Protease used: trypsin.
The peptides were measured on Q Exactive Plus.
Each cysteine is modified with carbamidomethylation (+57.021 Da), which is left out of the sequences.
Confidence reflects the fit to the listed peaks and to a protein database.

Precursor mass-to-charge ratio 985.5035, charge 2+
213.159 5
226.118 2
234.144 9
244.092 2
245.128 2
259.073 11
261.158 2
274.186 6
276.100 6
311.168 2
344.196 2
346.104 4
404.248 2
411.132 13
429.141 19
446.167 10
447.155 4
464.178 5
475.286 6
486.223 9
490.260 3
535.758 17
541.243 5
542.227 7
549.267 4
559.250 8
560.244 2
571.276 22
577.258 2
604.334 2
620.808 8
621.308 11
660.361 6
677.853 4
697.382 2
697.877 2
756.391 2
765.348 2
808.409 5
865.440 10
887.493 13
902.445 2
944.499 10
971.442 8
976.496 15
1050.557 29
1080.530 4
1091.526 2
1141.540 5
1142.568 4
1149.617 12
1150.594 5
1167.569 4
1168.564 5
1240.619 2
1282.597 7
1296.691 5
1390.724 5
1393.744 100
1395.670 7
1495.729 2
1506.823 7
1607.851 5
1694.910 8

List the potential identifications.
- QM(ox)STLPFVYGGLGISEVR, 0.99

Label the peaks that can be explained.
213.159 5 unknown
226.118 2 unknown
234.144 9 unknown
244.092 2 unknown
245.128 2 int(PF)
259.073 11 b2-NH3
261.158 2 unknown
274.186 6 y2
276.100 6 b2
311.168 2 unknown
344.196 2 int(PFV)
346.104 4 b3-NH3
404.248 2 unknown
411.132 13 unknown
429.141 19 unknown
446.167 10 b4-H2O
447.155 4 b4-NH3
464.178 5 b4
475.286 6 unknown
486.223 9 unknown
490.260 3 y4
535.758 17 unknown
541.243 5 unknown
542.227 7 unknown
549.267 4 a5
559.250 8 b5-H2O
560.244 2 b5-NH3
571.276 22 unknown
577.258 2 b5
604.334 2 unknown
620.808 8 unknown
621.308 11 unknown
660.361 6 y6
677.853 4 unknown
697.382 2 y13^2+
697.877 2 unknown
756.391 2 unknown
765.348 2 unknown
808.409 5 unknown
865.440 10 unknown
887.493 13 y9
902.445 2 b8-H2O
944.499 10 unknown
971.442 8 unknown
976.496 15 p-H2O^2+
1050.557 29 y10
1080.530 4 unknown
1091.526 2 unknown
1141.540 5 unknown
1142.568 4 unknown
1149.617 12 y11
1150.594 5 unknown
1167.569 4 unknown
1168.564 5 unknown
1240.619 2 unknown
1282.597 7 unknown
1296.691 5 y12
1390.724 5 unknown
1393.744 100 y13
1395.670 7 unknown
1495.729 2 unknown
1506.823 7 y14
1607.851 5 y15
1694.910 8 y16